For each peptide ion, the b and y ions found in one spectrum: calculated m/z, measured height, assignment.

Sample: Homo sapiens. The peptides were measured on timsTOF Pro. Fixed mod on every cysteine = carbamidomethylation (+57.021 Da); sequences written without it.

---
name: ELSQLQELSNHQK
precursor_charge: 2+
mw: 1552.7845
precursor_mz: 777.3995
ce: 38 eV
ions:
  - {moz: 275.171, rel: 46.9, ion: "y(2)"}
  - {moz: 412.230, rel: 46.9, ion: "y(3)"}
  - {moz: 458.225, rel: 70.8, ion: "b(4)"}
  - {moz: 526.273, rel: 77.1, ion: "y(4)"}
  - {moz: 571.309, rel: 50.0, ion: "b(5)"}
  - {moz: 613.305, rel: 27.1, ion: "y(5)"}
  - {moz: 699.367, rel: 77.1, ion: "b(6)"}
  - {moz: 726.389, rel: 91.7, ion: "y(6)"}
  - {moz: 855.432, rel: 36.5, ion: "y(7)"}
  - {moz: 983.490, rel: 100.0, ion: "y(8)"}
  - {moz: 1096.575, rel: 60.4, ion: "y(9)"}

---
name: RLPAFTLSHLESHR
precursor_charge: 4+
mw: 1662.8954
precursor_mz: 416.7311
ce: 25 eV
ions:
  - {moz: 367.245, rel: 41.1, ion: "b(3)"}
  - {moz: 433.217, rel: 79.4, ion: "y(7)²⁺"}
  - {moz: 438.282, rel: 100.0, ion: "b(4)"}
  - {moz: 528.253, rel: 10.3, ion: "y(4)"}
  - {moz: 540.283, rel: 43.0, ion: "y(9)²⁺"}
  - {moz: 585.351, rel: 42.1, ion: "b(5)"}
  - {moz: 641.337, rel: 63.6, ion: "y(5)"}
  - {moz: 778.395, rel: 87.8, ion: "y(6)"}
  - {moz: 865.427, rel: 52.3, ion: "y(7)"}

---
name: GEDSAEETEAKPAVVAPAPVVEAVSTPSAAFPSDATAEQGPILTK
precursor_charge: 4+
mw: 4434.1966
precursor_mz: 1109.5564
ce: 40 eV
ions:
  - {moz: 361.245, rel: 44.4, ion: "y(3)"}
  - {moz: 389.130, rel: 50.0, ion: "b(4)"}
  - {moz: 460.167, rel: 8.9, ion: "b(5)"}
  - {moz: 529.298, rel: 21.8, ion: "y(10)²⁺"}
  - {moz: 571.381, rel: 79.8, ion: "y(5)"}
  - {moz: 589.210, rel: 66.1, ion: "b(6)"}
  - {moz: 628.403, rel: 30.6, ion: "y(6)"}
  - {moz: 707.820, rel: 60.5, ion: "b(14)²⁺"}
  - {moz: 714.372, rel: 100.0, ion: "y(14)²⁺"}
  - {moz: 718.253, rel: 25.0, ion: "b(7)"}
  - {moz: 756.461, rel: 48.4, ion: "y(7)"}
  - {moz: 757.354, rel: 25.8, ion: "b(15)²⁺"}
  - {moz: 787.907, rel: 35.5, ion: "y(15)²⁺"}
  - {moz: 792.873, rel: 37.1, ion: "b(16)²⁺"}
  - {moz: 876.918, rel: 52.4, ion: "b(18)²⁺"}
  - {moz: 885.504, rel: 46.8, ion: "y(8)"}
  - {moz: 950.986, rel: 48.4, ion: "y(19)²⁺"}
  - {moz: 956.541, rel: 42.7, ion: "y(9)"}
  - {moz: 974.979, rel: 38.7, ion: "b(20)²⁺"}
  - {moz: 1001.510, rel: 18.5, ion: "y(20)²⁺"}
  - {moz: 1045.026, rel: 41.1, ion: "y(21)²⁺"}
  - {moz: 1057.589, rel: 18.5, ion: "y(10)"}
  - {moz: 1094.560, rel: 23.4, ion: "y(22)²⁺"}
  - {moz: 1128.626, rel: 24.2, ion: "y(11)"}
  - {moz: 1147.475, rel: 20.2, ion: "b(11)"}
  - {moz: 1174.087, rel: 62.1, ion: "b(24)²⁺"}
  - {moz: 1194.600, rel: 35.5, ion: "y(24)²⁺"}
  - {moz: 1217.603, rel: 65.3, ion: "b(25)²⁺"}
  - {moz: 1316.653, rel: 21.8, ion: "b(27)²⁺"}
  - {moz: 1342.195, rel: 21.0, ion: "y(27)²⁺"}
  - {moz: 1426.240, rel: 19.4, ion: "y(29)²⁺"}
  - {moz: 1427.738, rel: 21.0, ion: "y(14)"}
  - {moz: 1461.758, rel: 28.2, ion: "y(30)²⁺"}
  - {moz: 1504.740, rel: 42.7, ion: "b(31)²⁺"}

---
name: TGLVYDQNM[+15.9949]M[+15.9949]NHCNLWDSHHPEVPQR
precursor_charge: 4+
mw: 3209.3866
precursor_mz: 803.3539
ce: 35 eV
ions:
  - {moz: 272.160, rel: 86.6, ion: "b(3)"}
  - {moz: 363.201, rel: 75.6, ion: "y(6)²⁺"}
  - {moz: 371.229, rel: 84.0, ion: "b(4)"}
  - {moz: 400.230, rel: 52.1, ion: "y(3)"}
  - {moz: 431.730, rel: 68.1, ion: "y(7)²⁺"}
  - {moz: 499.299, rel: 52.1, ion: "y(4)"}
  - {moz: 500.260, rel: 43.7, ion: "y(8)²⁺"}
  - {moz: 534.292, rel: 22.7, ion: "b(5)"}
  - {moz: 543.776, rel: 76.5, ion: "y(9)²⁺"}
  - {moz: 601.289, rel: 50.4, ion: "y(10)²⁺"}
  - {moz: 628.341, rel: 21.9, ion: "y(5)"}
  - {moz: 649.319, rel: 74.8, ion: "b(6)"}
  - {moz: 694.329, rel: 58.8, ion: "y(11)²⁺"}
  - {moz: 725.394, rel: 100.0, ion: "y(6)"}
  - {moz: 750.871, rel: 42.0, ion: "y(12)²⁺"}
  - {moz: 777.378, rel: 58.0, ion: "b(7)"}
  - {moz: 798.816, rel: 27.7, ion: "b(13)²⁺"}
  - {moz: 807.892, rel: 32.8, ion: "y(13)²⁺"}
  - {moz: 855.837, rel: 67.2, ion: "b(14)²⁺"}
  - {moz: 862.453, rel: 21.0, ion: "y(7)"}
  - {moz: 887.908, rel: 47.1, ion: "y(14)²⁺"}
  - {moz: 891.421, rel: 43.7, ion: "b(8)"}
  - {moz: 956.437, rel: 71.4, ion: "y(15)²⁺"}
  - {moz: 999.512, rel: 10.1, ion: "y(8)"}
  - {moz: 1013.458, rel: 17.7, ion: "y(16)²⁺"}
  - {moz: 1038.456, rel: 42.8, ion: "b(9)"}
  - {moz: 1062.932, rel: 22.7, ion: "b(17)²⁺"}
  - {moz: 1086.976, rel: 63.0, ion: "y(17)²⁺"}
  - {moz: 1174.978, rel: 57.1, ion: "b(19)²⁺"}
  - {moz: 1185.491, rel: 30.2, ion: "b(10)"}
  - {moz: 1281.545, rel: 25.2, ion: "y(20)²⁺"}

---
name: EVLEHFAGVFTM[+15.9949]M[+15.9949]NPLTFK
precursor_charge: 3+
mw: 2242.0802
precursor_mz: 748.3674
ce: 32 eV
ions:
  - {moz: 294.181, rel: 100.0, ion: "y(2)"}
  - {moz: 395.229, rel: 45.2, ion: "y(3)"}
  - {moz: 507.243, rel: 77.1, ion: "y(8)²⁺"}
  - {moz: 508.313, rel: 28.7, ion: "y(4)"}
  - {moz: 557.767, rel: 40.8, ion: "y(9)²⁺"}
  - {moz: 565.287, rel: 52.2, ion: "b(10)²⁺"}
  - {moz: 605.366, rel: 39.5, ion: "y(5)"}
  - {moz: 608.304, rel: 58.0, ion: "b(5)"}
  - {moz: 615.811, rel: 79.0, ion: "b(11)²⁺"}
  - {moz: 631.301, rel: 59.2, ion: "y(10)²⁺"}
  - {moz: 680.836, rel: 43.9, ion: "y(11)²⁺"}
  - {moz: 689.329, rel: 33.1, ion: "b(12)²⁺"}
  - {moz: 709.346, rel: 56.1, ion: "y(12)²⁺"}
  - {moz: 719.409, rel: 31.2, ion: "y(6)"}
  - {moz: 755.372, rel: 31.8, ion: "b(6)"}
  - {moz: 826.409, rel: 6.4, ion: "b(7)"}
  - {moz: 866.444, rel: 24.2, ion: "y(7)"}
  - {moz: 883.431, rel: 43.3, ion: "b(8)"}
  - {moz: 924.937, rel: 35.0, ion: "b(16)²⁺"}
  - {moz: 982.499, rel: 40.8, ion: "b(9)"}
  - {moz: 1007.992, rel: 52.9, ion: "y(17)²⁺"}
  - {moz: 1013.479, rel: 28.7, ion: "y(8)"}
  - {moz: 1114.527, rel: 35.0, ion: "y(9)"}
  - {moz: 1129.568, rel: 14.0, ion: "b(10)"}
  - {moz: 1230.615, rel: 36.9, ion: "b(11)"}
  - {moz: 1261.596, rel: 29.9, ion: "y(10)"}
  - {moz: 1638.729, rel: 20.4, ion: "b(14)"}